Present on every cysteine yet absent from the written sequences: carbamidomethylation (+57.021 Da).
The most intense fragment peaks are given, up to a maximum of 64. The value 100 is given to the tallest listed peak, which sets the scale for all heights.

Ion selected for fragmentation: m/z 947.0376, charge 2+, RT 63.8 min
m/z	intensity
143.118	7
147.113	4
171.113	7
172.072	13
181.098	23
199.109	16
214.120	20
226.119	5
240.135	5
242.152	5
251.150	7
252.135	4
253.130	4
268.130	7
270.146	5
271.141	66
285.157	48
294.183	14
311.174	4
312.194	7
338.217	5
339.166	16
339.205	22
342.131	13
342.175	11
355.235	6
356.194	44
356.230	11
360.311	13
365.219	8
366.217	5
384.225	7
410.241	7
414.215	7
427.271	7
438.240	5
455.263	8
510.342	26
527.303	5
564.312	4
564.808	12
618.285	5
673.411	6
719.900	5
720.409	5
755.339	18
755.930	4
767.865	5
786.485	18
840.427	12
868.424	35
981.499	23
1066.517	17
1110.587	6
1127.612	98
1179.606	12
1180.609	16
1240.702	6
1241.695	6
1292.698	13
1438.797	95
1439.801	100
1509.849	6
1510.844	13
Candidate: VNGLAPTIPEDLYHLIK
Conf.: 99%
Modified residues: none
Elemental formula: C88H141N21O25
Precursor error: +10.5 ppm
Bonds covered: 10 of 16
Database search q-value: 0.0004
Protein match: Small ribosomal subunit protein uS15 (rps13, Q54PH8)
Residues: 77-93
Species: Dictyostelium discoideum
Measured neutral mass: 1892.061 Da
Stretches of unproven order: V1-N2, P6-T7, P9-D11, H14-I16
Assigned peaks: y12 M+1 1439.801, y9 1127.612, y12 1438.797, b3 271.141, internal NGL 285.157, internal NGLA 356.194, y4 510.342, internal GLAP 339.205, b2 214.120, y6 786.485, internal PEDLYH 755.339, internal PTI-H2O 294.183, internal PED 342.131, a4 356.230, b5 455.263, internal PTI 312.194, a5 427.271, b4 384.225, internal LYH 414.215, y13 1509.849, y5 673.411, y10 1240.702, y9-NH3 1110.587, b5-NH3 438.240, y12^2 M+1 720.409, internal LYHL 527.303, internal GLA 242.152, y12^2 719.900, internal APT 270.146, b4-H2O 366.217, y9^2 564.312, internal APT-H2O 252.135, y1 147.113, b3-H2O 253.130

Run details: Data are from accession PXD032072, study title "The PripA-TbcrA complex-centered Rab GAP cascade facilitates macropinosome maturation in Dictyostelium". The sample derives from Dictyostelium discoideum. Enzyme used for proteolysis: trypsin. Recorded with HCD fragmentation (instrument: Q Exactive).